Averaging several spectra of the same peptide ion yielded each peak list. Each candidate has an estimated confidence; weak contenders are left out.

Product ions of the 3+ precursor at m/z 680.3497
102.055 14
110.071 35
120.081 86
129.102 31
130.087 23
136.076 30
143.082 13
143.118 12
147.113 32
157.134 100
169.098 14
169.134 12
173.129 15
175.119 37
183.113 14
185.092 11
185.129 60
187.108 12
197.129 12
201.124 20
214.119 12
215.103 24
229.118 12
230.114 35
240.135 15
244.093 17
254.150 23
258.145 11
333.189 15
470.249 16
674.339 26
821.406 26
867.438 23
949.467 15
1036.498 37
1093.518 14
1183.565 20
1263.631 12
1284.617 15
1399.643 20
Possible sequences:
- AILSAALDTFSQFGFHGTR: 99%
PTMs: none
Matched intensity: 63%
Cleavages seen: 11 of 18
Stretches of unproven order: A1-I2, L3-L7, G14-F15, G17-T18
Assignments:
157.134: a2
120.081: imm(F)
185.129: b2
1036.498: y9
175.119: y1
230.114: int SAA
110.071: imm(H)
821.406: y7
674.339: y6
1399.643: y12
201.124: int LS
1183.565: y10
470.249: y4
333.189: y3
1284.617: y11
949.467: y8
173.129: int LS-CO
183.113: int LS-H2O
143.082: int AA
229.118: int LD

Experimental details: Origin (species): Escherichia coli. The spectra were recorded with HCD fragmentation.